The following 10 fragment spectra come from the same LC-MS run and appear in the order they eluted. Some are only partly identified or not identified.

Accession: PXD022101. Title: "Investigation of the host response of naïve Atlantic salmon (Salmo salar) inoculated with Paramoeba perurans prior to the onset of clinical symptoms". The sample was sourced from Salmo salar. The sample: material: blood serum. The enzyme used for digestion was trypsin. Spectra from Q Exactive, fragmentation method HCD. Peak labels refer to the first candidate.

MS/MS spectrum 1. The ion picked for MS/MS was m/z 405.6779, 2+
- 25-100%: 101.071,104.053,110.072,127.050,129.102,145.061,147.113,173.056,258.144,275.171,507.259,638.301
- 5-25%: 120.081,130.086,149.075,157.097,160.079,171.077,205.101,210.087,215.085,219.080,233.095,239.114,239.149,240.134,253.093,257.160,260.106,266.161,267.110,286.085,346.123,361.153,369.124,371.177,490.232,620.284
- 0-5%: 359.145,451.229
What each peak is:
| m/z | ion |
|---|---|
| 147.113 | y1 +K |
| 275.171 | y2 +Q |
| 507.259 | y4 +TM |
| 638.301 | y5 +M |
| 173.056 | b2 +GD |
| 129.102 | y1-H2O |
| 130.086 | y1-NH3 |
| 257.160 | y2-H2O |
| 258.144 | y2-NH3 |
| 490.232 | y4-NH3 |
| 620.284 | y5-H2O |
| 286.085 | b3-H2O |
| 145.061 | a2 |
| 205.101 | MT-CO internal |
| 215.085 | MT-H2O internal |
| 233.095 | MT internal |
| 260.106 | MQ internal |
| 361.153 | TMQ internal |
| 101.071 | imm(Q) |
| 104.053 | imm(M) |
Peptide: GDMTMQK [more likely than not, 75%]

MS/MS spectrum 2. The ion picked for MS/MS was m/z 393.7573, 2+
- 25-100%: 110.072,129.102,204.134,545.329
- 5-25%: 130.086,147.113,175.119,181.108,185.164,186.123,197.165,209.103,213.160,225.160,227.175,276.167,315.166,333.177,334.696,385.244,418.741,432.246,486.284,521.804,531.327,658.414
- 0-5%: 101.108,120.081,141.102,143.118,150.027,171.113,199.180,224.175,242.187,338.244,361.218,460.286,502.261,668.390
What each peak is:
| m/z | ion |
|---|---|
| 147.113 | y1 +K |
| 432.246 | y4 +PTS |
| 545.329 | y5 +L |
| 658.414 | y6 +L |
| 242.187 | b2 +KL |
| 129.102 | y1-H2O |
| 130.086 | y1-NH3 |
| 224.175 | b2-H2O |
| 225.160 | b2-NH3 |
| 338.244 | b3-NH3 |
| 101.108 | a1 |
| 385.244 | precursor-NH3^2 |
Peptide: KLLPTSK [more likely than not, 80%]

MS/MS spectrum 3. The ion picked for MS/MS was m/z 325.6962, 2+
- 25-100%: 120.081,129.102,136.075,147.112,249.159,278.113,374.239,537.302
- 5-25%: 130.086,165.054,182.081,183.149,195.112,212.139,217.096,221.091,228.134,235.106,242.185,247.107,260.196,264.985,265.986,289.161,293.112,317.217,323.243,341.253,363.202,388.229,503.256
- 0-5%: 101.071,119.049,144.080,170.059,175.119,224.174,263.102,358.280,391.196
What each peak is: no assignments
Peptide: no reliable match

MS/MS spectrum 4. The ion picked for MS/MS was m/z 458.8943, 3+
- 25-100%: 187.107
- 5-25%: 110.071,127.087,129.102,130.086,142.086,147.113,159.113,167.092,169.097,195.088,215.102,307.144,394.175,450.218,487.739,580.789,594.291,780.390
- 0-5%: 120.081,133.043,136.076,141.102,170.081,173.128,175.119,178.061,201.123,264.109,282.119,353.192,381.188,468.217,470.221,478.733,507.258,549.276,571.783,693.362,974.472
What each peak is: no assignments
Peptide: no peptide assigned

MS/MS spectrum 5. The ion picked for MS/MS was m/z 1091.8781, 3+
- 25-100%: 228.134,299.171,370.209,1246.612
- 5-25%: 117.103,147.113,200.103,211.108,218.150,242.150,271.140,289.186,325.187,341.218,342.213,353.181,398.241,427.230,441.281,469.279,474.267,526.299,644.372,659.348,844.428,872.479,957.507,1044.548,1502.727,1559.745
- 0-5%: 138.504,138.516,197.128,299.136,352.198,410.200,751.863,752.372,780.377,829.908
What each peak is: no assignments
Peptide: unassigned

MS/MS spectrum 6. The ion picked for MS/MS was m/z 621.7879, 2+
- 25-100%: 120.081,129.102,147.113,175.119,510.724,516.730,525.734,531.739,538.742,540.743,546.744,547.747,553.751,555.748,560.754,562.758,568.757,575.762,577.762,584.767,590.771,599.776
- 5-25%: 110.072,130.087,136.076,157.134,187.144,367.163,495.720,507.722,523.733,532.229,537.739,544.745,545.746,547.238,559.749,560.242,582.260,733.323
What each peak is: no assignments
Peptide: no peptide assigned

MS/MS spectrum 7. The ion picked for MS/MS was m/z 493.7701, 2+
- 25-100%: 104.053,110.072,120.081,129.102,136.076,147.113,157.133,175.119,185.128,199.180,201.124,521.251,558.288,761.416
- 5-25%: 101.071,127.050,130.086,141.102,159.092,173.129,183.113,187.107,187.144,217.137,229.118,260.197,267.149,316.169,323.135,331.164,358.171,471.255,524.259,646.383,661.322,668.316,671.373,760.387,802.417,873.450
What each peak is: no assignments
Peptide: no confident match

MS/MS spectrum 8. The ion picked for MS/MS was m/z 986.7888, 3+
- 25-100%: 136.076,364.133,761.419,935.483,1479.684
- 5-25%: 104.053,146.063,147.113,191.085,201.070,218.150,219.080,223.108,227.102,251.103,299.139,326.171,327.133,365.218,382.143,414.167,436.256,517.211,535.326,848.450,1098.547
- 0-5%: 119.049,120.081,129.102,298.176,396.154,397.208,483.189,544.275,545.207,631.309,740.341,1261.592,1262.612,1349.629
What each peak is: no assignments
Peptide: no reliable match

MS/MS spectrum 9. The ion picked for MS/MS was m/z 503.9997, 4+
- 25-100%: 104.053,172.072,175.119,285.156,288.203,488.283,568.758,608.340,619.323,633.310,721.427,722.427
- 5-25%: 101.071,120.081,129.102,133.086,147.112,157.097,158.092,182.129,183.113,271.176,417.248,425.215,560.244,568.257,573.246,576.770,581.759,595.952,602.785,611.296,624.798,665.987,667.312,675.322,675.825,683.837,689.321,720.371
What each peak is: no assignments
Peptide: no peptide assigned

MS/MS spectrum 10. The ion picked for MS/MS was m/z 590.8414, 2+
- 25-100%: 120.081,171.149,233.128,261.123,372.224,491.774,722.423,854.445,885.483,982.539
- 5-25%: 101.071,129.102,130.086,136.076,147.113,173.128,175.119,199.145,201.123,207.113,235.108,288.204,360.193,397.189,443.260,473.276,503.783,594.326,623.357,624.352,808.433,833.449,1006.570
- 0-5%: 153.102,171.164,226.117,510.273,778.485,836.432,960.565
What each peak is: no assignments
Peptide: no confident match